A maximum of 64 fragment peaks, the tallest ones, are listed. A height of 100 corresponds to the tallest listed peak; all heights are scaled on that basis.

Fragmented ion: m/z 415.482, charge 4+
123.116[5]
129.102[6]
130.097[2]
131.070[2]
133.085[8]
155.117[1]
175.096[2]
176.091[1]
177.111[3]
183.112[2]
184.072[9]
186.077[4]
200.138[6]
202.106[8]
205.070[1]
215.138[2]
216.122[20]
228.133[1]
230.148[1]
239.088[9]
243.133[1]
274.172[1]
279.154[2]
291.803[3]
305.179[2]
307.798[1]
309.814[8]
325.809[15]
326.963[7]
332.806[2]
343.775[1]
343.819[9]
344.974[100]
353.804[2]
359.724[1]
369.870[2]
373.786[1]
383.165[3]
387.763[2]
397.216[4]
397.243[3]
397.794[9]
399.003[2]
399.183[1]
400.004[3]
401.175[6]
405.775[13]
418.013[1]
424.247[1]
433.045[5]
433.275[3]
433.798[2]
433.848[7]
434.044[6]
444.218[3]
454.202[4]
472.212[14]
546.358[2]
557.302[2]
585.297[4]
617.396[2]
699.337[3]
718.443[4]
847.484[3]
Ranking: {"ERDALNIETAIKTKG": "fairly high, 90%"}
PTMs: none; Molecular formula: C70H123N21O25; Theoretical neutral mass: 1657.8999 Da; Backbone bonds with an ion: 10 of 14; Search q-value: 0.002; Observed mass: 1657.899 Da
Fragment matches:
123.116[5] [?]
129.102[6] [?]
130.097[2] [?]
131.070[2] [?]
133.085[8] [?]
155.117[1] [?]
175.096[2] [?]
176.091[1] [?]
177.111[3] [?]
183.112[2] [?]
184.072[9] [?]
186.077[4] [?]
200.138[6] [?]
202.106[8] [?]
205.070[1] [?]
215.138[2] [?]
216.122[20] [?]
228.133[1] [?]
230.148[1] [?]
239.088[9] [?]
243.133[1] [?]
274.172[1] [?]
279.154[2] [?]
291.803[3] [?]
305.179[2] [y_3]
307.798[1] [?]
309.814[8] [?]
325.809[15] [?]
326.963[7] [?]
332.806[2] [?]
343.775[1] [?]
343.819[9] [?]
344.974[100] [?]
353.804[2] [?]
359.724[1] [y_7^2+]
369.870[2] [?]
373.786[1] [?]
383.165[3] [b_3-H2O]
387.763[2] [?]
397.216[4] [?]
397.243[3] [?]
397.794[9] [?]
399.003[2] [?]
399.183[1] [?]
400.004[3] [?]
401.175[6] [b_3]
405.775[13] [?]
418.013[1] [?]
424.247[1] [y_8^2+]
433.045[5] [?]
433.275[3] [y_4]
433.798[2] [?]
433.848[7] [?]
434.044[6] [?]
444.218[3] [a_4]
454.202[4] [b_4-H2O]
472.212[14] [b_4]
546.358[2] [y_5]
557.302[2] [a_5]
585.297[4] [b_5]
617.396[2] [y_6]
699.337[3] [b_6]
718.443[4] [y_7]
847.484[3] [y_8]

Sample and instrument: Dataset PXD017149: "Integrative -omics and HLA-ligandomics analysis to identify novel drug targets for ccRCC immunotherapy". Organism: Homo sapiens. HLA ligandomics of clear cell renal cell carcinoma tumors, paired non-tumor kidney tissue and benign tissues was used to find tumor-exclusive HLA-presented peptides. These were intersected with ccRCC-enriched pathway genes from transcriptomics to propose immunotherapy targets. The sample: material: tumor tissue; clinical group: clear cell renal cell carcinoma; extract: HLA class II peptides (Tü39 and L243 immunoprecipitation). No protease digestion was performed before the peptides were measured. The instrument was LTQ Orbitrap, and the fragmentation method was HCD.